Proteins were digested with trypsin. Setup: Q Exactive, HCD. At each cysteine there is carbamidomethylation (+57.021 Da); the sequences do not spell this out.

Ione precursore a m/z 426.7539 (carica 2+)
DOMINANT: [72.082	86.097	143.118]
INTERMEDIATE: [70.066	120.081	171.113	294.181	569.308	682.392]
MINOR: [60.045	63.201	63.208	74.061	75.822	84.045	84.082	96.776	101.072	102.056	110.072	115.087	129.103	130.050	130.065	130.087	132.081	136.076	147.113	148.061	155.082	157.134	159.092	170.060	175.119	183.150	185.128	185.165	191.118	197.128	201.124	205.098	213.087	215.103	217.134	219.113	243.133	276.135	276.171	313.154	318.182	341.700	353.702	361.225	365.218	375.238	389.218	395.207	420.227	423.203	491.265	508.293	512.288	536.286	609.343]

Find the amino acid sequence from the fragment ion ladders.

At charge 2+, a precursor m/z of 426.7539 gives a neutral mass of 851.493 Da.

y series, read from the C-terminus, beginning at water plus a proton (19.018):
y1 147.113: +128.095 = K
y2 294.181: +147.068 = F
y3 365.218: +71.037 = A
y4 512.288: +147.070 = F
y5 569.308: +57.020 = G
y6 682.392: +113.084 = L/I
Last y ion to MH+: 170.11 = a gap that fits A + V, or G + L/I (order open)

These singly charged ions give only part of the sequence: [170.11]LGFAFK. Read L as L or I.

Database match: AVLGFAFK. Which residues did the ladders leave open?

170.11 = AV (calculated 170.106)
Its calculated mass is 851.491 Da, and the precursor gives 851.493.

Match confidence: high
Annotation:
147.113,y1
294.181,y2
365.218,y3
512.288,y4
569.308,y5
682.392,y6
341.700,y6++
171.113,b2
129.103,y1-H2O
130.087,y1-NH3
276.171,y2-H2O
143.118,a2
191.118,int FA-CO
205.098,int GF
219.113,int FA
276.135,int GFA
318.182,int LGF
389.218,int LGFA
423.203,int GFAF
72.082,imm V
84.082,imm K-NH3
86.097,imm L/I
120.081,imm F